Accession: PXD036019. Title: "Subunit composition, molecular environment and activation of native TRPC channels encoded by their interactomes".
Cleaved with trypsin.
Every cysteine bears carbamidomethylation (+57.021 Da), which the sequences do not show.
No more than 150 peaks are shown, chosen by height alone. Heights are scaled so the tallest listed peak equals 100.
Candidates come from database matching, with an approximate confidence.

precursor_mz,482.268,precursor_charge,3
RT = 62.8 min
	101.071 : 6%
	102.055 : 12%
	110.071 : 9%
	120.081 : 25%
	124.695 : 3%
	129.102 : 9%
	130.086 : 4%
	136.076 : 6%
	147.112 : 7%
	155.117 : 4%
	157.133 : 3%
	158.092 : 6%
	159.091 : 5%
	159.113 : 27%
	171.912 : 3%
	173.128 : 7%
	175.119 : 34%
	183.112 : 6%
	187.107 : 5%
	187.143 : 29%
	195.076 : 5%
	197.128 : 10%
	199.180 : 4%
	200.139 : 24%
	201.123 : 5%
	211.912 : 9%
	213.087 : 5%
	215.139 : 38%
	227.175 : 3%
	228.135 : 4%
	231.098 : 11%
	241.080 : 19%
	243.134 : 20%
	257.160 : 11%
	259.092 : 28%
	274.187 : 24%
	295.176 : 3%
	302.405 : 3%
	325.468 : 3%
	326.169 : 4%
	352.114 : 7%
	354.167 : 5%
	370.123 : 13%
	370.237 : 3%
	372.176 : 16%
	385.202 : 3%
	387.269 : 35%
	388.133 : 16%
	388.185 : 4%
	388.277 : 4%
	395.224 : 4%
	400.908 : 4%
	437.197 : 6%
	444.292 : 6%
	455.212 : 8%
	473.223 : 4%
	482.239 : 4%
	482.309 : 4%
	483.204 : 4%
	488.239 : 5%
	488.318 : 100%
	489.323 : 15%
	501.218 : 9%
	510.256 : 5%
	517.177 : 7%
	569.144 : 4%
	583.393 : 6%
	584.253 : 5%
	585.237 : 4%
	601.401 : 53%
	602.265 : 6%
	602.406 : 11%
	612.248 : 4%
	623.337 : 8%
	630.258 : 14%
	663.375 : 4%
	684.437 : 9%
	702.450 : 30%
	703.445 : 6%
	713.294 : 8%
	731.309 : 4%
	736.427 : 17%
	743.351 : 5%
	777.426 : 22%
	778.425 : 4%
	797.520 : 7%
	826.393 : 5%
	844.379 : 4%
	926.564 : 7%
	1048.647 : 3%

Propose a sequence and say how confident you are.
IEEEELTLTIVR
Probability correct: 99%

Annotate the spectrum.
m/z 488.318: y4
m/z 601.401: y5
m/z 215.139: a2
m/z 387.269: y3
m/z 175.119: y1
m/z 702.450: y6
m/z 259.092: internal EE
m/z 274.187: y2
m/z 243.134: b2
m/z 241.080: internal EE-H2O
m/z 372.176: b3
m/z 388.133: internal EEE
m/z 489.323: y4+i
m/z 630.258: b5
m/z 370.123: internal EEE-H2O
m/z 102.055: immonium E
m/z 257.160: y2-NH3
m/z 602.406: y5+i
m/z 231.098: internal EE-CO
m/z 684.437: y6-H2O
m/z 501.218: b4
m/z 797.520: y7-H2O
m/z 517.177: internal EEEE
m/z 926.564: y8-H2O
m/z 158.092: y1-NH3
m/z 583.393: y5-H2O
m/z 703.445: y6+i
m/z 602.265: a5
m/z 743.351: b6
m/z 354.167: b3-H2O
m/z 473.223: a4
m/z 612.248: b5-H2O
m/z 388.277: y3+i

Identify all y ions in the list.
y1, y2, y3, y4, y5 and y6.

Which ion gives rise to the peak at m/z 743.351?
The ion observed at m/z 743.351 is b6. It represents the first 6 residues (IEEEEL), charge 1+.